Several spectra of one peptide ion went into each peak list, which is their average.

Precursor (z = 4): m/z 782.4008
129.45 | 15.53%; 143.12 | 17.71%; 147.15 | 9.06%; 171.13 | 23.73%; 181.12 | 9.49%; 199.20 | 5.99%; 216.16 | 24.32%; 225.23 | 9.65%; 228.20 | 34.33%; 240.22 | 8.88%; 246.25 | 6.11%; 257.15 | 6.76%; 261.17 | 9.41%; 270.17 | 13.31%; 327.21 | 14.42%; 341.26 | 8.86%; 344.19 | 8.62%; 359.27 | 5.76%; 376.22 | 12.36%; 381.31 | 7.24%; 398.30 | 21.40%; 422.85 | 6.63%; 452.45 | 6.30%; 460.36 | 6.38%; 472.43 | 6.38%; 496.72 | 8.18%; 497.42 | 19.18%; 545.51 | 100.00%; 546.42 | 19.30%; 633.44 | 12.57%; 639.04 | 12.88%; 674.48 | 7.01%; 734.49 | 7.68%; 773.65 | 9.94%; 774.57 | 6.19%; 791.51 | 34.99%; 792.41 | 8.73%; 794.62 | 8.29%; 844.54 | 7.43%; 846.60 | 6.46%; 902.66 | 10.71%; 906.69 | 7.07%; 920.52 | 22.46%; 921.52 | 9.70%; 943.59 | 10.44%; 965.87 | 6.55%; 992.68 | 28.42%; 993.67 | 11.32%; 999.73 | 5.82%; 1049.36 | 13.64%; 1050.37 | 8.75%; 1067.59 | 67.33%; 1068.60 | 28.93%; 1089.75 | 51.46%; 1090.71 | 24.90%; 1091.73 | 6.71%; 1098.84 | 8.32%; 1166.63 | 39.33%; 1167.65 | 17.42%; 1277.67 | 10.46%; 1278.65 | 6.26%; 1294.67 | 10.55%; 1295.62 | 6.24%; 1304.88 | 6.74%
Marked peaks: [(147.15, "y1"), (246.25, "y2"), (359.27, "y3"), (460.36, "y4"), (992.68, "y9"), (1089.75, "y10"), (545.51, "y10++"), (1304.88, "y13"), (794.62, "y16++"), (906.69, "y18++"), (999.73, "y20++"), (1049.36, "y21++"), (1098.84, "y22++"), (216.16, "b2"), (344.19, "b3"), (472.43, "b4"), (1067.59, "b22++"), (228.20, "y2-H2O"), (341.26, "y3-H2O"), (199.20, "b2-NH3"), (327.21, "b3-NH3"), (1277.67, "b26++ or y26++"), (993.67, "y9 isotope"), (1090.71, "y10 isotope")]
Candidate: SQQQTSSALVVADHSPAN(deam)GSAPPANHLTLVK
Reliability: secure, 98%
Formula: C133H216N40O47
Theoretical neutral mass: 3125.5742 Da
Backbone bonds with an ion: 15 of 30

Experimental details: Organism(s): Zea mays. Tandem mass spectra were obtained by HCD. Fragment masses are of low resolution, good to about 0.5 m/z.